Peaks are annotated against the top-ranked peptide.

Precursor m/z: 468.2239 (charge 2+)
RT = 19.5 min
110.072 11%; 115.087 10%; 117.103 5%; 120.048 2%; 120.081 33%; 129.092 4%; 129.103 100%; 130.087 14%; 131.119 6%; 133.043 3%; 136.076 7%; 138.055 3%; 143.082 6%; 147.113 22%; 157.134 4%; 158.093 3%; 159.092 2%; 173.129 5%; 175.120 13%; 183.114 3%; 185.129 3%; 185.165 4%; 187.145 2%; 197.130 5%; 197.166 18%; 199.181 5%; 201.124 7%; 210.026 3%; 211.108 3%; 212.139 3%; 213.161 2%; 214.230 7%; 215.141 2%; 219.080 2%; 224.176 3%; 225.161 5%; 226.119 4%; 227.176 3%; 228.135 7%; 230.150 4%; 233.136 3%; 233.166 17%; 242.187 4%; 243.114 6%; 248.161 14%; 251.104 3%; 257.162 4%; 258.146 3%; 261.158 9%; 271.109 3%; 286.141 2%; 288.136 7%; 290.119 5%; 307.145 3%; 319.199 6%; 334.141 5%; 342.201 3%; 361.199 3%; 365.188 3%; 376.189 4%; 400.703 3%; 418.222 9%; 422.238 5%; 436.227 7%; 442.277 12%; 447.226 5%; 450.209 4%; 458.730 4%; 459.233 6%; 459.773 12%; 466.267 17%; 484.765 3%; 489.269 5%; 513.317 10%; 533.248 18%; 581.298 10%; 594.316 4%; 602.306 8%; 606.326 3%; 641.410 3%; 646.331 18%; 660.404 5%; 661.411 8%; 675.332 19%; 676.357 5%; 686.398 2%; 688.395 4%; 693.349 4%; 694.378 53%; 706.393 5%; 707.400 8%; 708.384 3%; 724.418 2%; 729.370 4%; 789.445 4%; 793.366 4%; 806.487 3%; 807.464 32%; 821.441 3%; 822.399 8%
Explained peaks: 115.087 a2 | 143.082 b2 | 158.093 y1-NH3 | 159.092 Imm-W | 175.120 y1 | 226.119 b3-CH4SO | 290.119 b3 | 361.199 y2 | 418.222 y3 | 436.227 p-CH4SO²⁺ | 533.248 y4 | 646.331 y5 | 729.370 y6-CH4SO | 793.366 y6
Match: AAM[+15.9949]LDGWR
P(correct): 90%
Elemental formula: C40H62N12O12S
Calculated mass: 934.4331 Da
Error: +0.2 ppm
Explained intensity: 13%
Bonds covered: 6 of 7
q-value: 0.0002
Stretches of unproven order: none

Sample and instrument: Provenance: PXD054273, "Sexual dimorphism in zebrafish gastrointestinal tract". The origin of the sample is Danio rerio. The sample: material: gastrointestinal tract. Peptides were generated by digestion with trypsin. Instrument = Q Exactive HF; fragmentation = HCD.